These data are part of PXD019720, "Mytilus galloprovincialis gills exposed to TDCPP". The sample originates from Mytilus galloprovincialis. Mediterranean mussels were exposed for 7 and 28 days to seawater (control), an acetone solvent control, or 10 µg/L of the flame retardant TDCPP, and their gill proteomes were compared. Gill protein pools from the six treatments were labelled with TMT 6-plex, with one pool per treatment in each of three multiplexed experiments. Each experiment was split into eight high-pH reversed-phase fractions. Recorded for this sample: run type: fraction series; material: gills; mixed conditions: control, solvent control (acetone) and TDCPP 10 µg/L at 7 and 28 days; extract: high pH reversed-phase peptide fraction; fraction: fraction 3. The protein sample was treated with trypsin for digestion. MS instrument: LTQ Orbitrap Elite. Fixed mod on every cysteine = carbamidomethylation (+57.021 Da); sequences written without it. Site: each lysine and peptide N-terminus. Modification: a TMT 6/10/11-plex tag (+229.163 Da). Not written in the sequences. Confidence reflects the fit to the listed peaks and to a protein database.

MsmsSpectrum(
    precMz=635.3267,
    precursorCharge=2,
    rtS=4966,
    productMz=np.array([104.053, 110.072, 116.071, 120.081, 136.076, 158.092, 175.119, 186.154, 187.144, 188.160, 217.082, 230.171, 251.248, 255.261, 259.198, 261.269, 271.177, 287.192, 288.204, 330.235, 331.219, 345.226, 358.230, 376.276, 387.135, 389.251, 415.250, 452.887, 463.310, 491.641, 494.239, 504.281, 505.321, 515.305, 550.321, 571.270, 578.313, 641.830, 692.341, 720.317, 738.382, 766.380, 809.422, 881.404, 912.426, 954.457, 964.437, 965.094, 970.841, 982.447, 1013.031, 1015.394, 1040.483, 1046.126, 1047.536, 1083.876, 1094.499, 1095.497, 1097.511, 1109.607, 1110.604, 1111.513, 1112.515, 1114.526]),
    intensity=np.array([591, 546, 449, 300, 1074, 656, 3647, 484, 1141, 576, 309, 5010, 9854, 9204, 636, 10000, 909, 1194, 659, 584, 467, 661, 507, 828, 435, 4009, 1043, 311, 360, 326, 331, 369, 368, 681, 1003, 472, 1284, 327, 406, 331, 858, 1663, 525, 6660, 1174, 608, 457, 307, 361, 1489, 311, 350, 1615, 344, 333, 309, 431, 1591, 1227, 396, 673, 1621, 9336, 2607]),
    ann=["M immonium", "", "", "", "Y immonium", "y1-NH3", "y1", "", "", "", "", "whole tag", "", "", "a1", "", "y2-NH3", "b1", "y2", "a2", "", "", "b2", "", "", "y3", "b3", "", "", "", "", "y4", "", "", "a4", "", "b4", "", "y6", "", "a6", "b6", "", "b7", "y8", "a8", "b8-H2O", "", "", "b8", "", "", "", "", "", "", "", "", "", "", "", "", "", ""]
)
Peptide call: GAGYGMDTIR (0.99)
Formula: C51[13C]4H89N14[15N]O17S; Precursor error: +0.2 ppm; Intensity explained: 37%; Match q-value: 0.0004; From protein: 2-oxoisovalerate dehydrogenase subunit alpha (MGAL_10B037925, A0A8B6FVV4); Organism: Mytilus galloprovincialis